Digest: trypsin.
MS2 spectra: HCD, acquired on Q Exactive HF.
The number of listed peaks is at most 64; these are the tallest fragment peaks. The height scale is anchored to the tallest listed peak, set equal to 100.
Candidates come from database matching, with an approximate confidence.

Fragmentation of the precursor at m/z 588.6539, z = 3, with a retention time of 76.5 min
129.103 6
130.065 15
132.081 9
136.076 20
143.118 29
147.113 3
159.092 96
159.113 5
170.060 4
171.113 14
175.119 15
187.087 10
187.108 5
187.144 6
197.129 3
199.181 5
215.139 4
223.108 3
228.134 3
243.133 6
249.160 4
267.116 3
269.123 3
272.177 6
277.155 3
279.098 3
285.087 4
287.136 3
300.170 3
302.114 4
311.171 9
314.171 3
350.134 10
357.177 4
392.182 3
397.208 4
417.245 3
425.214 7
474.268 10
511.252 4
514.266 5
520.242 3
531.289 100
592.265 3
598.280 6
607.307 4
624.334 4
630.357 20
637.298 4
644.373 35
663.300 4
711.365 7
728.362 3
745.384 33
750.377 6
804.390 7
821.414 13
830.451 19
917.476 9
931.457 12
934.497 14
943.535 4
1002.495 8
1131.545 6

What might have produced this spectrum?
NPVNPDLALWLGGIER
Confidence: 0.99

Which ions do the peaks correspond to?
143.118 LG-CO internal, 159.092 immonium W, 171.113 LG internal, 175.119 y1, 197.129 PV internal, 215.139 IE-CO internal, 228.134 LGG internal, 243.133 IE internal, 272.177 LW-CO internal, 287.136 y2-NH3, 300.170 LW internal, 311.171 b3, 357.177 GGIE internal, 397.208 PDLA internal, 417.245 y3, 425.214 b4, 474.268 y4, 514.266 y5-NH3, 531.289 y5, 637.298 b6, 644.373 y6, 750.377 b7, 804.390 b8-NH3, 821.414 b8, 830.451 y7, 917.476 b9-NH3, 934.497 b9, 943.535 y8

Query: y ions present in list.
y1, y3, y4, y5, y6, y7 and y8.

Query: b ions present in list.
b3, b4, b6, b7, b8 and b9.

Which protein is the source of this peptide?
chorismate mutase (SAMN05192540_0382, A0A1H4JHV5, Maribacter dokdonensis), residues 137 to 152 (not unique: other genes encoding it, 2).

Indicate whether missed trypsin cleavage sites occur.
None present.